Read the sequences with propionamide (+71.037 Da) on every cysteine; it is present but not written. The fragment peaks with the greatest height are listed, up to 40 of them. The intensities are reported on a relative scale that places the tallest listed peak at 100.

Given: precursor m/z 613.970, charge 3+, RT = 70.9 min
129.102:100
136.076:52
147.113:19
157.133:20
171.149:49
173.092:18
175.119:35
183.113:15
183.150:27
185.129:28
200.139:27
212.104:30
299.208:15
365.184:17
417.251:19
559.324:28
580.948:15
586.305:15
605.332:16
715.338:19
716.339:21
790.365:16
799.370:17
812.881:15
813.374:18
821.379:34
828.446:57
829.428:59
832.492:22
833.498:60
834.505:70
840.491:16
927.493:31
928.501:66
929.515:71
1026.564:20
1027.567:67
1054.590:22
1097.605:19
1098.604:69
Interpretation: VVQNDAYTAPALPSSIR with a calcium ion in place of two protons (+37.947 Da); the site is not settled
Match probability: 0.40
Other contenders: anything else 0.60
Precursor neutral mass: 1838.888 Da
Annotated peaks: 175.119 -> y1 +R | 559.324 -> y5 | 840.491 -> y8 +PAL | 821.379 -> y15++ | 580.948 -> y16+++ +V | 812.881 -> y15-NH3++ | 171.149 -> a2 | 299.208 -> a3 | 136.076 -> imm Y

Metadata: Species of origin: Homo sapiens. Experimental condition: material: anti-Flag immunoprecipitate from whole-cell lysate; extract: Flag affinity pull-down, SDS-PAGE gel bands. Digestion protease: trypsin. The instrument was Q Exactive HF, and the fragmentation method was HCD.